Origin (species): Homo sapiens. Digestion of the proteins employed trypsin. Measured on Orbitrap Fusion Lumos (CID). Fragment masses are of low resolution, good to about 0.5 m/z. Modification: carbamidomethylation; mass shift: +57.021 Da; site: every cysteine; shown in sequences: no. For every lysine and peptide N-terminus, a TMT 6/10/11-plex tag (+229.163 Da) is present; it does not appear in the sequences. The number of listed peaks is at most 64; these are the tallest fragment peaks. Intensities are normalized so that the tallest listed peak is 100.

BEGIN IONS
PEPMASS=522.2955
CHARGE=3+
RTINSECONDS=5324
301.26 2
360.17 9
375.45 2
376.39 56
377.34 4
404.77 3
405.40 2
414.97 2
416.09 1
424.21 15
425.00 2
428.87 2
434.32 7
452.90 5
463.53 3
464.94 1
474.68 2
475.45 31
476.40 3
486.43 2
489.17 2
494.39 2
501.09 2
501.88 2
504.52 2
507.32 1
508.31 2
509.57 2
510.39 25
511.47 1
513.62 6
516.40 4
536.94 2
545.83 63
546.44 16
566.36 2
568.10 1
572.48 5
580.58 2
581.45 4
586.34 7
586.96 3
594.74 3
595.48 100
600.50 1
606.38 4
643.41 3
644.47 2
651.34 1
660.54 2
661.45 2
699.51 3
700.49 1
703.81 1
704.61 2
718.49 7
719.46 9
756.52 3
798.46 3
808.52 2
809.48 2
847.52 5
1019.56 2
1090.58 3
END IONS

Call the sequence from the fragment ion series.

The precursor, m/z 522.2955 with charge state 3+, has neutral mass 1563.865 Da.

y series, C-terminal end first, starting from the mass of water plus a proton (19.018):
y1 376.39: +357.37 = K(+229.16)
y2 475.45: +99.06 = V
y3 546.44: +70.99 = A
y4 661.45: +115.01 = D
y5 718.49: +57.04 = G
The whole peptide (MH+) lies 846.38 above the last y ion, matching unidentified residues

b ions: N-terminus first, starting mass one proton (1.007):
b1 377.34: +376.33 = F with the terminal +229.16
b3 606.38: +229.04 = perhaps D + N, or Q + T (order unknown)
b4 719.46: +113.08 = L/I
b5 847.52: +128.06 = Q
b7 1019.56: +172.04 = perhaps A + T, or D + G (order unknown)
b8 1090.58: +71.02 = A
Final b -> MH+ less water: 456.28 = perhaps K(+229.16) + V (order unknown)

Putting the steps together: F(229.04 Da)LQGDAVK. This is not a full sequence. L stands for leucine or isoleucine, which have the same mass.

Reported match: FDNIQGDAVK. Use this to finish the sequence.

The gap of 229.04 is DN, calculated 229.070.
The whole peptide comes to 1563.866 Da, against 1563.865 measured.

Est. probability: 0.99
Identified fragments: 360.17 -> y(5)²⁺ or b(4)²⁺ | 376.39 -> y(1) | 377.34 -> b(1) | 424.21 -> b(5)²⁺ or y(6)²⁺ | 452.90 -> b(6)²⁺ | 475.45 -> y(2) | 476.40 -> y(2) isotope | 510.39 -> b(7)²⁺ | 545.83 -> b(8)²⁺ | 546.44 -> y(3) | 606.38 -> b(3) | 643.41 -> y(4)-H2O | 644.47 -> y(4)-H2O isotope | 661.45 -> y(4) | 718.49 -> y(5) | 719.46 -> b(4) | 847.52 -> b(5) | 1019.56 -> b(7) | 1090.58 -> b(8)